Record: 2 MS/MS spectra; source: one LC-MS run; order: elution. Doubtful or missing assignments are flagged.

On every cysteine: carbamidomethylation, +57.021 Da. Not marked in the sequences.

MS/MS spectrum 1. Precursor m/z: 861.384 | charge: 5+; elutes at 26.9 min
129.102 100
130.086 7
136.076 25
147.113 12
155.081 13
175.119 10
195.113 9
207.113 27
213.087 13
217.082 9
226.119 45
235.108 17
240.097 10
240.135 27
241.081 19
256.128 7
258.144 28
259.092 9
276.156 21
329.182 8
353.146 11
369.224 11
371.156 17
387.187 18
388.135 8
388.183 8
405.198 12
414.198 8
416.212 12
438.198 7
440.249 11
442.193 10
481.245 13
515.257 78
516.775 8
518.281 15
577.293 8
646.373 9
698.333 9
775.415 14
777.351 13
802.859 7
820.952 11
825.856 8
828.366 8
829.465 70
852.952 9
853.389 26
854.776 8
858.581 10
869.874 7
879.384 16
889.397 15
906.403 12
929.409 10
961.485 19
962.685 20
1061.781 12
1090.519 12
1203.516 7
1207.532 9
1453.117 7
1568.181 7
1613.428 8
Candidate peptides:
- [+42.0106]-KTDAPQPDVKEEEEEKEEEKDKGDEEEEGEEKLEEK (about even)
- KTDAPQPDVKEEEEEKEEEK[+42.0106]DKGDEEEEGEEKLEEK (less likely)
- KTDAPQPDVK[+42.0106]EEEEEKEEEKDKGDEEEEGEEKLEEK (less likely)
- KTDAPQPDVKEEEEEK[+42.0106]EEEKDKGDEEEEGEEKLEEK (less likely)
Annotation, assuming the first: 129.102 is y1-H2O, 130.086 is y1-NH3, 147.113 is y1, 258.144 is y2-H2O, 276.156 is y2, 387.187 is b3, 388.135 is int EEE, 405.198 is y3, 438.198 is int PQPD, 440.249 is int PDVK, 481.245 is y8(2+), 518.281 is y4, 646.373 is y5, 698.333 is int PDVKEE, 775.415 is y6, 889.397 is y15(2+), 961.485 is y8, 1090.519 is y9, 1207.532 is y30(3+), 1453.117 is y24-H2O(2+)

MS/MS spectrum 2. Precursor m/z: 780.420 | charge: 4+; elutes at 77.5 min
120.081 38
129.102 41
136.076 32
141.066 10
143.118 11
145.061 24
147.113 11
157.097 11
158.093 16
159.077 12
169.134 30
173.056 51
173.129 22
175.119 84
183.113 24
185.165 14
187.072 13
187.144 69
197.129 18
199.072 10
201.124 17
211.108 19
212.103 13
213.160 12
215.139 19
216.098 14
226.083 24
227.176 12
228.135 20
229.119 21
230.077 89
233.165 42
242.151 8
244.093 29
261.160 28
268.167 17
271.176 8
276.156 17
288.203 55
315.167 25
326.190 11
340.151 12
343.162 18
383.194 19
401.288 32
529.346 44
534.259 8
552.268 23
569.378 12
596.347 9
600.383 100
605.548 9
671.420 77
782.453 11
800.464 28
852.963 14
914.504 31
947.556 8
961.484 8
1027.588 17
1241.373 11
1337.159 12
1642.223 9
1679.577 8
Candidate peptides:
- [+43.0058]-EGLPVALDKHILGFDTGDAVLNEAAQILR (highly likely)
Modifications: carbamylation on the N-terminus
Chemical formula: C138H224N38O44
Matched intensity: 66%
Order taken from the database: P4-D18, A19-V20
Annotation: 120.081 is immonium F, 141.066 is int TG-H2O, 145.061 is a1, 158.093 is y1-NH3, 159.077 is int TG, 169.134 is int PV-CO, 173.056 is b1, 175.119 is y1, 185.165 is int VL-CO, 187.072 is int DA, 197.129 is int PV, 201.124 is int LD-CO, 213.160 is int VL, 216.098 is int NE-CO, 226.083 is int NE-H2O, 227.176 is int IL, 228.135 is int LN, 229.119 is int LD, 230.077 is b2, 242.151 is int QI, 244.093 is int NE, 268.167 is int GLP, 271.176 is y2-NH3, 288.203 is y2, 315.167 is a3, 343.162 is b3, 401.288 is y3, 529.346 is y4, 600.383 is y5, 671.420 is y6, 782.453 is y7-H2O, 800.464 is y7, 914.504 is y8, 961.484 is b18(2+), 1027.588 is y9

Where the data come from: Sample species: Homo sapiens. Sample details: clinical group: histologically normal; time: fetal; material: testis; extract: basic reversed-phase peptide fractionation; method: basic reversed-phase fractionation, LTQ Orbitrap Elite; fraction: 13. Peptides were produced with trypsin as the protease. Fragmented by HCD.